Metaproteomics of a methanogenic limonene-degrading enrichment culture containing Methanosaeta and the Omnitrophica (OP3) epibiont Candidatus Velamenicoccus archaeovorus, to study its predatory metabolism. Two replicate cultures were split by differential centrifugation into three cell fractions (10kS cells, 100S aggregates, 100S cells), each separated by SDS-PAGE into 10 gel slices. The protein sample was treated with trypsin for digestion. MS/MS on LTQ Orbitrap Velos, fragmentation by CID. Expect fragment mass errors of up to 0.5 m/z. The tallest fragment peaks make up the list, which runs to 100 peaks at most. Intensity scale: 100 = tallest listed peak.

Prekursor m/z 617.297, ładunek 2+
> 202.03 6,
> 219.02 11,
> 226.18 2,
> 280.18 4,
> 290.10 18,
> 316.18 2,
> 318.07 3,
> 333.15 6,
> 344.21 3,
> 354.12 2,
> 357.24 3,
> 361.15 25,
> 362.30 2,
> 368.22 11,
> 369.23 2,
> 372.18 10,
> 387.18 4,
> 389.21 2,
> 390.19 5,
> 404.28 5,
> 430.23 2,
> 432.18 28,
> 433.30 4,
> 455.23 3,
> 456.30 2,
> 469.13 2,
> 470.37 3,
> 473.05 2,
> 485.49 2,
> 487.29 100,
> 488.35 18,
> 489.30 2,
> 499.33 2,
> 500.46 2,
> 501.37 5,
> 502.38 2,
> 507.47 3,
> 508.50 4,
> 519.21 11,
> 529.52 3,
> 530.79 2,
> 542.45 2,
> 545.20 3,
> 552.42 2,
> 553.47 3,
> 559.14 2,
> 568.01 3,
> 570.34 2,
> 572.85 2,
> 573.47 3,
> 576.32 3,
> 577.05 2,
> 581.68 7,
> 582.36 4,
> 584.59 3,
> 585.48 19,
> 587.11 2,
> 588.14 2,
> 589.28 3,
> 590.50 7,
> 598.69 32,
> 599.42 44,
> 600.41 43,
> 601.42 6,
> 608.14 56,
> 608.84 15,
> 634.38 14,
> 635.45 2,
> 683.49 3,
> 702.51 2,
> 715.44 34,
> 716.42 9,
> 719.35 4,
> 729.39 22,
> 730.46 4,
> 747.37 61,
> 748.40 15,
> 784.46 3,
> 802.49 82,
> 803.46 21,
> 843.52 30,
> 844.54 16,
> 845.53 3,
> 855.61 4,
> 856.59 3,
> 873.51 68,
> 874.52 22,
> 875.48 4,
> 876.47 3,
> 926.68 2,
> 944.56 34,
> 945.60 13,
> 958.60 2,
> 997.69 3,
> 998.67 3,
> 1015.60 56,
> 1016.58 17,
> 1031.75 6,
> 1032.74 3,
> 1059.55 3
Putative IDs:
1. AM(ox)AAASDLPNTR [firm]
Formula: C49H84N16O19S
Bonds covered: 10 of 11
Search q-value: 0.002
Order taken from the database: A1-M2
Annotated peaks: b2 at 219.02, b3 at 290.10, a4 at 333.15, b4 at 361.15, b4 13C at 362.30, y3-H2O at 372.18, y3 at 390.19, a5 at 404.28, b5 at 432.18, b5 13C at 433.30, y4-NH3 at 470.37, y4 at 487.29, y4 13C at 488.35, b6-H2O at 501.37, b6 at 519.21, y5 at 600.41, y5 13C at 601.42, precursor-H2O²⁺ at 608.14, b7 at 634.38, b7 13C at 635.45, y6 at 715.44, y6 13C at 716.42, b8-H2O at 729.39, b8-H2O 13C at 730.46, b8 at 747.37, b8 13C at 748.40, y7-H2O at 784.46, y7 at 802.49, y7 13C at 803.46, y8 at 873.51, y8 13C at 874.52, y9 at 944.56, y9 13C at 945.60, b10 at 958.60, y10 at 1015.60, y10 13C at 1016.58, b11 at 1059.55